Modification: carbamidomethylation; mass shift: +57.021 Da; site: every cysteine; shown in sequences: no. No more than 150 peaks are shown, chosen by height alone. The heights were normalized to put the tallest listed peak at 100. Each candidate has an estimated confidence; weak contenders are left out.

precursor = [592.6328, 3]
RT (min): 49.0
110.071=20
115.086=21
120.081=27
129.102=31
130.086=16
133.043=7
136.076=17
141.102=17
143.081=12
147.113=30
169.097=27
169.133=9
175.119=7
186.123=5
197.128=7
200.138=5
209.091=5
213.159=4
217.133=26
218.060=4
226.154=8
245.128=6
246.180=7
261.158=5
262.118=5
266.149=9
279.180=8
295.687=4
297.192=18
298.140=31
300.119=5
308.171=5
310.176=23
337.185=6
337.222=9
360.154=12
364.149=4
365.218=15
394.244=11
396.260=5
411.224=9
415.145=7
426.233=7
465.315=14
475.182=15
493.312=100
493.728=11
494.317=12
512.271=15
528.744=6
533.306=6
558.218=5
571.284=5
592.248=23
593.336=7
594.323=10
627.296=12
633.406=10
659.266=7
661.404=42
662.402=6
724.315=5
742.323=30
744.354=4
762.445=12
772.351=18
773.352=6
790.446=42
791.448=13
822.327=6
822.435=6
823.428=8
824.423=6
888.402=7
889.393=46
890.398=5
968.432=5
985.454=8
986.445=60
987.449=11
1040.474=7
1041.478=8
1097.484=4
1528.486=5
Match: KPAPVPAEPFDN(deam)TTYK
Reliability: 99%
Alternative assignments: -
Modified residues: deamidation on N12
Intensity explained: 73%
Bonds covered: 14 of 15
From protein: NADH dehydrogenase [ubiquinone] flavoprotein 3, mitochondrial (NDUFV3, P56181)
Residues: 57-72
Observed mass: 1774.877 Da
Order not fixed by the main ion series: K1-P2
Fragment matches:
y1: 147.113
y2: 310.176
y3: 411.224
y4: 512.271
y5: 627.296
y6: 742.323
y7: 889.393
y8: 986.445
y8²⁺: 493.728
b2: 226.154
b3: 297.192
b4: 394.244
b5: 493.312
b6²⁺: 295.687
b7: 661.404
b8: 790.446
y1-H2O: 129.102
y1-NH3: 130.086
y6-H2O: 724.315
y8-H2O: 968.432
y9-H2O: 1097.484
b3-H2O: 279.180
a5: 465.315
a7: 633.406
a8: 762.445
internal-PA-CO: 141.102
internal-PA: 169.097
internal-PV-CO: 169.133
internal-PV: 197.128
internal-PF-CO: 217.133
internal-PF: 245.128
internal-PAP: 266.149
internal-PAE: 298.140
internal-PFD: 360.154
internal-PAPV: 365.218
internal-PFDN(deam): 475.182
internal-PAPVPA: 533.306
immonium F: 120.081
immonium Y: 136.076
b5+i: 494.317
b7+i: 662.402
b8+i: 791.448
y7+i: 890.398
y8+i: 987.449

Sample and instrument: The sample is from Homo sapiens. The proteins underwent trypsin digestion. The peptide ions were fragmented by HCD.